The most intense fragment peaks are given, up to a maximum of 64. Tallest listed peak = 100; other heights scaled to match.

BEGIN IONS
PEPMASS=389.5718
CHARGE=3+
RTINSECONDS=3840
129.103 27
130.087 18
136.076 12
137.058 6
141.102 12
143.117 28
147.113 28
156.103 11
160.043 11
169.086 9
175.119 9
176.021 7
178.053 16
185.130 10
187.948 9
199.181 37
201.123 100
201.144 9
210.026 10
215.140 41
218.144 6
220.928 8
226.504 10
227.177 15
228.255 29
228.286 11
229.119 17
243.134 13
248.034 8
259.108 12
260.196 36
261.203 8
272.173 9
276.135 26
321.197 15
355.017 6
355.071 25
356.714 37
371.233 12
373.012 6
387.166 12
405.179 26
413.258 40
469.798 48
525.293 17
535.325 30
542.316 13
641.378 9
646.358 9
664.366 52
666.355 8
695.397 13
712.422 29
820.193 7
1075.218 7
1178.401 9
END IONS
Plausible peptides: {"DILIAVGGRPR": "99%"}
Chemical formula: C51H91N17O14
Error: +0.4 ppm
Matched intensity: 34%
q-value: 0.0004
Precursor neutral mass: 1165.694 Da
Order taken from the database: D1-I2, G7-R9
Assigned peaks: y1 at 175.12 | a2 at 201.12 | b2 at 229.12 | y2 at 272.17 | y6 2+ at 321.20 | y7 2+ at 356.71 | y8 2+ at 413.26 | y9 2+ at 469.80 | y5-NH3 at 525.29 | y5 at 542.32 | y6 at 641.38 | y7-NH3 at 695.40 | y7 at 712.42

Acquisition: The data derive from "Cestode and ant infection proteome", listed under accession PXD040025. The sample was obtained from Temnothorax nylanderi. The study asks how the cestode Anomotaenia brevis changes its ant intermediate host Temnothorax nylanderi, which lives longer and changes behaviour and colour when infected. Haemolymph proteomes of infected ants and uninfected ants were compared to find parasite-secreted proteins and shifts in host proteins. The proteins underwent trypsin digestion. Instrument: Q Exactive HF; fragmentation: HCD.